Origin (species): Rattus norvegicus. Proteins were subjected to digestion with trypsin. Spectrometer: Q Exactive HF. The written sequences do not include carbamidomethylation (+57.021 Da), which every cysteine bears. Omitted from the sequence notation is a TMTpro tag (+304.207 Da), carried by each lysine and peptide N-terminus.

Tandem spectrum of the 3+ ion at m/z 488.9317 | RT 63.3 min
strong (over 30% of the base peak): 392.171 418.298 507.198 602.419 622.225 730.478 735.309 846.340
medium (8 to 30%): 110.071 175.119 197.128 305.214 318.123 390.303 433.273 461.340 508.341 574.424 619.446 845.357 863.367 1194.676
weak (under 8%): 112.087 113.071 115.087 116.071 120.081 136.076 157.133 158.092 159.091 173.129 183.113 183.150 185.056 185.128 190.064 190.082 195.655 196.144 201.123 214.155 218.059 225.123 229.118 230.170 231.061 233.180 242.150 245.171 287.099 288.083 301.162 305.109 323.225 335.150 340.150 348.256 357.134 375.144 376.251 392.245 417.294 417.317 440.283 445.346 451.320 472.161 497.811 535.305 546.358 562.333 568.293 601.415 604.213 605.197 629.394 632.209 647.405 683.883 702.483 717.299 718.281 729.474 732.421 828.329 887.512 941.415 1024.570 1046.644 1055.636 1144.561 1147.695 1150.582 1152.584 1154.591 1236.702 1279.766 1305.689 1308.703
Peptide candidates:
* IALQLDDGCR [99%]
Modified residues: only the fixed ones
Chemical formula: C55[13C]7H106N16[15N]2O20S
Precursor mass error: +0.4 ppm
Share of listed intensity explained: 78%
Taxon: Rattus norvegicus
Neutral mass: 1463.773 Da
Residues the ladder does not order: A2-L3
Ion assignments: 112.087: imm(R-NH3), 157.133: int AL-CO, 158.092: y1-NH3, 175.119: y1, 185.128: int AL, 190.064: int GC-CO, 201.123: int LD-CO, 214.155: int LQ-CO, 218.059: int GC, 229.118: int LD, 231.061: int DD, 242.150: int LQ, 288.083: int DDG, 305.214: intact tag, 318.123: y2-NH3, 335.150: y2, 375.144: y3-NH3, 390.303: a1, 392.171: y3, 418.298: b1, 461.340: a2, 507.198: y4, 574.424: a3, 602.419: b3, 604.213: y5-H2O, 605.197: y5-NH3, 622.225: y5, 702.483: a4, 717.299: y6-H2O, 718.281: y6-NH3, 730.478: b4, 735.309: y6, 845.357: y7-H2O, 846.340: y7-NH3, 863.367: y7